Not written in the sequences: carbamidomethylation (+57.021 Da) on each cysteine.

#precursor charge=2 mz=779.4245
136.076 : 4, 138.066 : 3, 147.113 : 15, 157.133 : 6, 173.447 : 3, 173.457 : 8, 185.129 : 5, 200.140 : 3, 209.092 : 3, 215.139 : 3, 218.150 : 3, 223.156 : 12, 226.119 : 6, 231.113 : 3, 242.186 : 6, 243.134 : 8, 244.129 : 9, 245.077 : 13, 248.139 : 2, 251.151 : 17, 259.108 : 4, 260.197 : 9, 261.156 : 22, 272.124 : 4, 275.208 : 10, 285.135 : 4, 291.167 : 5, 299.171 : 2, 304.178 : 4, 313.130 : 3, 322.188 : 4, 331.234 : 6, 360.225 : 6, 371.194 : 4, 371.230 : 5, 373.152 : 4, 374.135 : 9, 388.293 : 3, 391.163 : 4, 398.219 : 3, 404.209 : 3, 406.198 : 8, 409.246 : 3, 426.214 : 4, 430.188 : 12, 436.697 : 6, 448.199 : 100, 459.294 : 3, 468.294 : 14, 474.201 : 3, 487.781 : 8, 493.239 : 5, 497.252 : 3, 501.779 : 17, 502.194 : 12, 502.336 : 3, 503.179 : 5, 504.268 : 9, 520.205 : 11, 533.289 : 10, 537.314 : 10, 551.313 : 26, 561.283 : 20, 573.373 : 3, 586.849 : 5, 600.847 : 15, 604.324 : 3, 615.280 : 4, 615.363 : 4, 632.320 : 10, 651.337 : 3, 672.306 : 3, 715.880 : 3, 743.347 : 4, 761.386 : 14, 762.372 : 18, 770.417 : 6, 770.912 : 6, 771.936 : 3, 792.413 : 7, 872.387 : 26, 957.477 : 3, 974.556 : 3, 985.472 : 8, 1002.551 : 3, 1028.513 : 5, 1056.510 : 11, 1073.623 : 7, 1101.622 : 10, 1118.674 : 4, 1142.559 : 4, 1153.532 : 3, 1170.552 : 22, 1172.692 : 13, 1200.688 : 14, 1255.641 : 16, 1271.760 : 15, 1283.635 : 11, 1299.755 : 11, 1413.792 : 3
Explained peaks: {"y1 +K": 147.113, "y2 +K": 275.208, "y3 +L": 388.293, "y4 +N": 502.336, "y5 +A": 573.373, "b6": 672.306, "b7 +A": 743.347, "b8 +E": 872.387, "b8 2+": 436.697, "b9 +I": 985.472, "b9 2+": 493.239, "b10 +A": 1056.510, "b11 +N": 1170.552, "b12 +L": 1283.635, "b11-NH3": 1153.532, "a9": 957.477, "a10": 1028.513, "a11": 1142.559, "a12": 1255.641, "p-H2O 2+": 770.417, "p-NH3 2+": 770.912}
Hits:
1. ERNNASAEIANLKK [highly likely, 95%]
Mods: none
Monoisotopic mass: 1556.8271 Da
Explained intensity: 20%
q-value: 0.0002
From protein: Serine--tRNA ligase (serS, Q8RH11)
Position in protein: 50-63
Observed mass: 1556.834 Da
Residues whose order the peaks leave open: E1-S6

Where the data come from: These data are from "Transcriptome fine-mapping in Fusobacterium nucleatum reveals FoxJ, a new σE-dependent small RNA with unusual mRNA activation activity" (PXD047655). Species sampled: Fusobacterium nucleatum subsp. nucleatum ATCC 23726. Sample conditions: strain: ATCC 23726; material: cells; genome: NZ_CP028109.1. Proteins were cut into peptides with trypsin. MS/MS on Orbitrap Fusion, fragmentation by HCD.